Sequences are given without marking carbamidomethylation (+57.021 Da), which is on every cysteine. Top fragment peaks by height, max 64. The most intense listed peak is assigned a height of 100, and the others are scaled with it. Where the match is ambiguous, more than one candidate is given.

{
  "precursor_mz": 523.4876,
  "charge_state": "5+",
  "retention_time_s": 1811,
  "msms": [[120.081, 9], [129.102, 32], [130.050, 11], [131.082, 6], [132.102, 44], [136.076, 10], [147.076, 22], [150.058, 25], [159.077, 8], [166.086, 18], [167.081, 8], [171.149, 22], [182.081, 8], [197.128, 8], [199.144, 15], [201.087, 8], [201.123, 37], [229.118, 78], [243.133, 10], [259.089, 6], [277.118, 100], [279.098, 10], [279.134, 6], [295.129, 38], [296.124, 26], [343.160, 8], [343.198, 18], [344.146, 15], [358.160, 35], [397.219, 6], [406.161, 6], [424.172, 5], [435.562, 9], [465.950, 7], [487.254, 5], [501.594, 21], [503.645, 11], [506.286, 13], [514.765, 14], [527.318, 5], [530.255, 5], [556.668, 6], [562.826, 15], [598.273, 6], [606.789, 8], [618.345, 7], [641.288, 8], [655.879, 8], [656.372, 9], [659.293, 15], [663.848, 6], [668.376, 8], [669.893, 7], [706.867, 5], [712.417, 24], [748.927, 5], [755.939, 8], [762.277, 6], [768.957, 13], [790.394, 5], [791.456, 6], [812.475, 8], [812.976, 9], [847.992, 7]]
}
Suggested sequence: VVEKAEQQKKAAIISAEGDSKAAEL, probability 0.90
PTMs: none | Formula: C112H193N31O40 | Calculated mass: 2612.4021 Da | Precursor mass error: -0.2 ppm | Matched intensity: 19% | Measured neutral mass: 2612.402 Da | Residues the ladder does not order: E3-A5, E6-A12, G18-D19, S20-E24
Explained peaks: 132.102 [y1 +L] | 618.345 [y6] | 790.394 [y8 +GD] | 199.144 [b2 +VV] | 527.318 [b5 +EKA] | 655.879 [b12++] | 712.417 [b13++ +I] | 768.957 [b14++ +I] | 812.475 [b15++ +S] | 847.992 [b16++ +A] | 243.133 [y2-H2O] | 530.255 [y11-H2O++] | 171.149 [a2] | 812.976 [b15++ M+1]

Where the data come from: The biological material was derived from Homo sapiens. Conditions of this sample: strain: HEK 293T; extract: chymotrypsin digest. Enzyme used for proteolysis: chymotrypsin. Precursors were fragmented using HCD; instrument: Q Exactive.